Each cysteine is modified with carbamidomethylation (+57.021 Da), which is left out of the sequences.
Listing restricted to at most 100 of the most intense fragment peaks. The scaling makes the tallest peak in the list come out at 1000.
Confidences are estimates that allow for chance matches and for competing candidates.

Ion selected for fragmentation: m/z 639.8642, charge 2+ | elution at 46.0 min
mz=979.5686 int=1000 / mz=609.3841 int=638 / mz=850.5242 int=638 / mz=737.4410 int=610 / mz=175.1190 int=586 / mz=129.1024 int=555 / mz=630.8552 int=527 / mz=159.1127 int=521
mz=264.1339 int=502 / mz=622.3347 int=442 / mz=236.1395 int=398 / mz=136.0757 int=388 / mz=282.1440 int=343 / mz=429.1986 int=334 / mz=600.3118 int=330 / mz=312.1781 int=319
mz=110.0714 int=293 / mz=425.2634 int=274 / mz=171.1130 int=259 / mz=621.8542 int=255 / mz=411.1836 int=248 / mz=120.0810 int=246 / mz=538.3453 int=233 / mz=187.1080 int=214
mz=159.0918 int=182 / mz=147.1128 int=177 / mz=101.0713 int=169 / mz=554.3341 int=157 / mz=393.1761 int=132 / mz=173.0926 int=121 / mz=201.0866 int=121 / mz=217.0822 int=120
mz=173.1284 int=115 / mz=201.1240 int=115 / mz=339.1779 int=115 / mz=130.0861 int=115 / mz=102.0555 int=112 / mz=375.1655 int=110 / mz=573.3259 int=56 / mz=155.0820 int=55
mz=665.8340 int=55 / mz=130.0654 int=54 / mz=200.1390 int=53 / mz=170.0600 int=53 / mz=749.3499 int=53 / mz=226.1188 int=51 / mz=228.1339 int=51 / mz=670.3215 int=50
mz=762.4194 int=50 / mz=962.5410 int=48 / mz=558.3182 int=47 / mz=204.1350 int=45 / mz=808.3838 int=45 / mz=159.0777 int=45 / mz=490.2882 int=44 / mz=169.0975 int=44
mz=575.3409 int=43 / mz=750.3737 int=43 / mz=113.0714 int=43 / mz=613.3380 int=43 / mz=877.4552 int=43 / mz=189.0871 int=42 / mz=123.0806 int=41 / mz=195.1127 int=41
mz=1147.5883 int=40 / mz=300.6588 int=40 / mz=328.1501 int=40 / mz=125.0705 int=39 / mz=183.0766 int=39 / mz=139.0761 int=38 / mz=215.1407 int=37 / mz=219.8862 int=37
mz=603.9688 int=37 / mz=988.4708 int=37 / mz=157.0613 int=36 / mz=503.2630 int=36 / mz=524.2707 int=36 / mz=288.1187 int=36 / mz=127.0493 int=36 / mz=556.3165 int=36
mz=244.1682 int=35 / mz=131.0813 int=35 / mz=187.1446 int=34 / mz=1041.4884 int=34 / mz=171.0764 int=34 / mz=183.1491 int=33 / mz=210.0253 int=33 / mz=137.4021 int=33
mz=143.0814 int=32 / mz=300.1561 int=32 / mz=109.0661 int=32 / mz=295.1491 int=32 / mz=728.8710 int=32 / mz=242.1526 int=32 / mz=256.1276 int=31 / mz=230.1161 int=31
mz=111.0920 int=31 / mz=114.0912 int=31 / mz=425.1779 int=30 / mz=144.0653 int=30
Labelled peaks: y8 979.5686, y5 609.3841, y7 850.5242, y6 737.4410, y1 175.1190, p-H2O²⁺ 630.8552, b2-H2O 282.1440, b3 429.1986, y2 312.1781, imm(H) 110.0714, y3 425.2634, b3-H2O 411.1836, y4 538.3453, imm(Q) 101.0713, y9²⁺ 554.3341, imm(E) 102.0555, y8-NH3 962.5410, y8²⁺ 490.2882, b4-H2O 524.2707, b2 300.1561, y2-NH3 295.1491, a1 144.0653
Best candidate: [Acetyl]-EKELQALLHR
Conf.: 0.95
Chemical formula: C56H95N17O17; Precursor mass error: +3.6 ppm; Intensity explained: 46%; Bonds covered: 9 of 9; Protein: Mitogen-activated protein kinase kinase kinase 5 (MAP3K5, Q99683); Protein's organism: Homo sapiens; Precursor neutral mass: 1277.714 Da; Residues whose order the peaks leave open: none

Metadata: Origin (species): Homo sapiens. Sample details: tag: HA. Enzyme: trypsin. Spectra were acquired by HCD fragmentation.